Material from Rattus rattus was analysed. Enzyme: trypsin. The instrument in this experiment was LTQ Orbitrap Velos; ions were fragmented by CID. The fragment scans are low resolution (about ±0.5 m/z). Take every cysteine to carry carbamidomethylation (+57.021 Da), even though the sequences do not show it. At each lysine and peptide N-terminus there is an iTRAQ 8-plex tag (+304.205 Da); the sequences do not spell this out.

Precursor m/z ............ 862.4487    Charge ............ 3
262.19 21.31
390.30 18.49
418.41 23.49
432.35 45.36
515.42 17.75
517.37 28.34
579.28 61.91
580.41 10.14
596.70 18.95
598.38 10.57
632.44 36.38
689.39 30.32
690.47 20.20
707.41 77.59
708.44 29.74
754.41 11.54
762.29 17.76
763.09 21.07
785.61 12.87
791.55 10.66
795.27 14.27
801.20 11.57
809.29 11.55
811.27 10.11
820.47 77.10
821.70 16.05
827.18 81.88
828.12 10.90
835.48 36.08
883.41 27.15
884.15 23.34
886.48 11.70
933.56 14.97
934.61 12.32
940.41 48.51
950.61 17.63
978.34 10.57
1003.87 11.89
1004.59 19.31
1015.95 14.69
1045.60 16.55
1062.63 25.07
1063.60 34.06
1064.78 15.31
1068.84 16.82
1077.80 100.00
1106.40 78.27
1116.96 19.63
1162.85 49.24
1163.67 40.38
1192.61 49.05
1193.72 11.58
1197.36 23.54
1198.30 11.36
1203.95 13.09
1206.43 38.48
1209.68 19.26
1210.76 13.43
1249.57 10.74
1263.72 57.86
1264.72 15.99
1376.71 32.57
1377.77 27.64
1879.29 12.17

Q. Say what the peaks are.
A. 262.19 y2+, 432.35 y4+, 579.28 y5+, 707.41 y6+, 820.47 y7+, 933.56 y8+, 1062.63 y9+, 1209.68 y10+, 418.41 b1+, 517.37 b2+, 950.61 b6+, 1063.60 b7+, 1192.61 b8+, 1263.72 b9+, 632.44 b9++, 1376.71 b10+, 827.18 b12++, 883.41 b13++, 940.41 b14++, 1003.87 b15++, 1077.80 b16++, 1106.40 b17++, 1162.85 b18++, 1206.43 b19++, 1068.84 b16-H2O++, 1197.36 b19-H2O++, 390.30 a1+, 835.48 a5+, 762.29 b11++ or y13++, 1045.60 b7-H2O+ or y9-NH3+, 580.41 y5+ M+1, 708.44 y6+ M+1, 1064.78 b7+ M+1, 1193.72 b8+ M+1, 1210.76 y10+ M+1, 1264.72 b9+ M+1, 1377.77 b10+ M+1

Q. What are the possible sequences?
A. LVECGSLEALM(ox)ELLQM(ox)GLSR
Estimated confidence: secure, 99%

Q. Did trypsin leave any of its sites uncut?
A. The peptide contains none.

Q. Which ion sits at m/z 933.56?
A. The annotation at m/z 933.56 is y8+, which stands for the last 8 residues (LLQMGLSR), charge 1+.

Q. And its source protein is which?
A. Kinesin-like protein (Kif12, G3V6Y3, Rattus norvegicus), residues 200 to 219.